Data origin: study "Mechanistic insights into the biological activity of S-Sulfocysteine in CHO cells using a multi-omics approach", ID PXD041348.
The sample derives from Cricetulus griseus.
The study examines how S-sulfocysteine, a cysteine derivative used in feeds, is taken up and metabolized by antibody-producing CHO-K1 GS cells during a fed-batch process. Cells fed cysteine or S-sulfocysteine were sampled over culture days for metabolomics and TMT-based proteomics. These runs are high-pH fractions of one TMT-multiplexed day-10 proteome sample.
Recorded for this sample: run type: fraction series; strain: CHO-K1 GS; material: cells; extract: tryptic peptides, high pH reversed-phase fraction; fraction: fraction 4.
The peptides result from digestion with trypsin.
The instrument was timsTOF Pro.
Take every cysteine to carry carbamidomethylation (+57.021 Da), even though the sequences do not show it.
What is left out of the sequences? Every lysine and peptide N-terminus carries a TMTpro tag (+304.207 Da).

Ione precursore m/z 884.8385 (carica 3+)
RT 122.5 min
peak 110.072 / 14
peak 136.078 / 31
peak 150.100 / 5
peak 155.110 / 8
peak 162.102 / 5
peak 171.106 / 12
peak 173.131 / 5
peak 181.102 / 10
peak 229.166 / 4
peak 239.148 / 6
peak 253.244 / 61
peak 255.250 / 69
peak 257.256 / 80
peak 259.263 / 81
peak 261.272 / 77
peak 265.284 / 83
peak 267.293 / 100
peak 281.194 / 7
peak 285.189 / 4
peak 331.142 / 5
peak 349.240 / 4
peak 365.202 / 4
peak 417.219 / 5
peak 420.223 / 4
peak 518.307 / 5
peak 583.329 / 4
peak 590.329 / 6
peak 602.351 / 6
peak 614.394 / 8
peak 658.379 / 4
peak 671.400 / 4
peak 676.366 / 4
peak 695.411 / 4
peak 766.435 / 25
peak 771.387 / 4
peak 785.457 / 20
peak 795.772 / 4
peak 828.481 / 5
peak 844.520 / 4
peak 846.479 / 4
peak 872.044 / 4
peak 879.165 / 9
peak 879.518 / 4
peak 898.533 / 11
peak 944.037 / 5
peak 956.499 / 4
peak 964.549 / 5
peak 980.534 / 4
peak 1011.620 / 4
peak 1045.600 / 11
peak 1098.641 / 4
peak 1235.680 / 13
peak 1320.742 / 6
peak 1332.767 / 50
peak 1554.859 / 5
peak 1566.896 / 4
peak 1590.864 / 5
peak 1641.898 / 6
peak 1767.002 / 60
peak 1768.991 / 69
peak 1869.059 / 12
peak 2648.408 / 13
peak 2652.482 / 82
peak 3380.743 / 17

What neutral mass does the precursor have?
The m/z less the proton mass (1.00728), all multiplied by 3, is 2651.494 Da.

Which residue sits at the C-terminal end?
Residue: lysine (K).

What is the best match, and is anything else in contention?
QIGYPTVASVPHSIINGYK, 0.99

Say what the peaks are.
614.394,y2 +YK
671.400,y3 +G
785.457,y4 +N
898.533,y5 +I
1011.620,y6 +I
1098.641,y7 +S
1332.767,y9 +PH
944.037,y15^2
766.435,b4
964.549,b6 +PT
1320.742,b10
1554.859,b12 +PH
1641.898,b13 +S
658.379,y9-17^2
1869.059,y15-18
846.479,b5-17
1045.600,b7-18
879.165,prec-17^3
110.072,imm(H)
136.078,imm(Y)

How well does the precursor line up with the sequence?
Expected m/z 884.8383; deviation +0.2 ppm.

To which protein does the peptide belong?
Translational activator GCN1-like protein (H671_4g13390, A0A061I4X0), residues 63 to 81; the same sequence is also encoded elsewhere (other genes: 7).

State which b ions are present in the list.
b4, b6, b10, b12 and b13.

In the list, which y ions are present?
y2, y3, y4, y5, y6, y7, y9 and y15.